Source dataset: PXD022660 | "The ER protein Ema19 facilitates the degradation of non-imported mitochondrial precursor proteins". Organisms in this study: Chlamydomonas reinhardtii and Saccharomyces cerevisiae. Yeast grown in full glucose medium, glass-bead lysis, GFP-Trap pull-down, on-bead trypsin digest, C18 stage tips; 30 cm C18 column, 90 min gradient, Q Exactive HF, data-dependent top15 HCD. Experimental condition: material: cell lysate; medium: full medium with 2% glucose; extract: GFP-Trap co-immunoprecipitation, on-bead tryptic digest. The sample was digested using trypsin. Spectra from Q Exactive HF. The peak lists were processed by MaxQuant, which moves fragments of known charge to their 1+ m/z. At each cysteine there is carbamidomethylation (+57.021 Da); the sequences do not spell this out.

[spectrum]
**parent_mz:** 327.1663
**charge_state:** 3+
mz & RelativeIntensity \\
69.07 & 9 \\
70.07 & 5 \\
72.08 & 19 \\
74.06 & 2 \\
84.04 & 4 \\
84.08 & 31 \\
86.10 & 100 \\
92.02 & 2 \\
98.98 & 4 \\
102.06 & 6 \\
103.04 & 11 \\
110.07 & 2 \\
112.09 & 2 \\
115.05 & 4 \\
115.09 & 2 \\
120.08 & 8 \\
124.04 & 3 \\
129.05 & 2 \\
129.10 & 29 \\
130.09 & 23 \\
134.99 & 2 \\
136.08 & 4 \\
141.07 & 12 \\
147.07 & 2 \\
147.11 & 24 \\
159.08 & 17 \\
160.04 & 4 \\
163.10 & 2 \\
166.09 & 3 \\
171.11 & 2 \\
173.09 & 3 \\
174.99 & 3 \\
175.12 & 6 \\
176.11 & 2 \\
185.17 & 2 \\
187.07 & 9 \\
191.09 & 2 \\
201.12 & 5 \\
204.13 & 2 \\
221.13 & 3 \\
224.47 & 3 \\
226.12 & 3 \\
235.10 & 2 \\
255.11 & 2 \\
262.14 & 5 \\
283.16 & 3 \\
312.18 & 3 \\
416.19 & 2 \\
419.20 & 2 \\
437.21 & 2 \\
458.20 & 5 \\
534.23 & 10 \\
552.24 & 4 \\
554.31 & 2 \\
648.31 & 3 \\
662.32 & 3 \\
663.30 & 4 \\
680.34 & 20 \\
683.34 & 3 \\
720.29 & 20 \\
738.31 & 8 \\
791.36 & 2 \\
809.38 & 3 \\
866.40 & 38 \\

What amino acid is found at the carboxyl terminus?
K (lysine).

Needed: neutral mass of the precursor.
Taking the proton mass 1.00728 off the m/z and then multiplying by 3 gives 978.477 Da.

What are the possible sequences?
IGEDRFDK, 99%

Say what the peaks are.
y1: 147.11
y1^2: 74.06
y2: 262.14
y4^2: 283.16
y5: 680.34
y6: 809.38
y7: 866.40
b2: 171.11
y1-H2O: 129.10
y1-NH3: 130.09
y5-H2O: 662.32
y6-H2O: 791.36
internal GE-CO: 159.08
internal GE: 187.07
internal DRF: 419.20
internal GEDR: 458.20
internal DRFD: 534.23
immonium E-H2O: 84.04
immonium K-NH3: 84.08
immonium L/I: 86.10
immonium E: 102.06
immonium R-NH3: 112.09
immonium F: 120.08

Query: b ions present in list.
b2.